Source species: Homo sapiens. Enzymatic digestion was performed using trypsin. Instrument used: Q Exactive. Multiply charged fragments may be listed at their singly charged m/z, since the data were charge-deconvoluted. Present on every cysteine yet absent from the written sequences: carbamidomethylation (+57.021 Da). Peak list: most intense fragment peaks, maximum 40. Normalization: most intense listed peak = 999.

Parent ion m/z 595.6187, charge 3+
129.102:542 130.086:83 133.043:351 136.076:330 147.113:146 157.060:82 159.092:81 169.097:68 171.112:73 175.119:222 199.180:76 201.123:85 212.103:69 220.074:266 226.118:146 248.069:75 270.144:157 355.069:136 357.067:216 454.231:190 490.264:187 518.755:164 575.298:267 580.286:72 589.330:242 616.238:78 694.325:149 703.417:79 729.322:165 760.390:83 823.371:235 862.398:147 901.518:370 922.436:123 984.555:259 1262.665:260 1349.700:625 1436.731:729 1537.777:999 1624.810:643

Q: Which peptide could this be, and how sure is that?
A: CSTSSLLEACTFRRP
Confidence in the match: almost certain

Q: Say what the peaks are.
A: 454.23 (y7 2+); 518.76 (y8 2+); 575.30 (y9 2+); 1262.67 (y10); 1349.70 (y11); 1436.73 (y12); 1537.78 (y13); 1624.81 (y14); 248.07 (b2); 760.39 (y13-H2O 2+); 133.04 (a1); 220.07 (a2); 201.12 (SL internal)

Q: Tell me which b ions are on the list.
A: b2.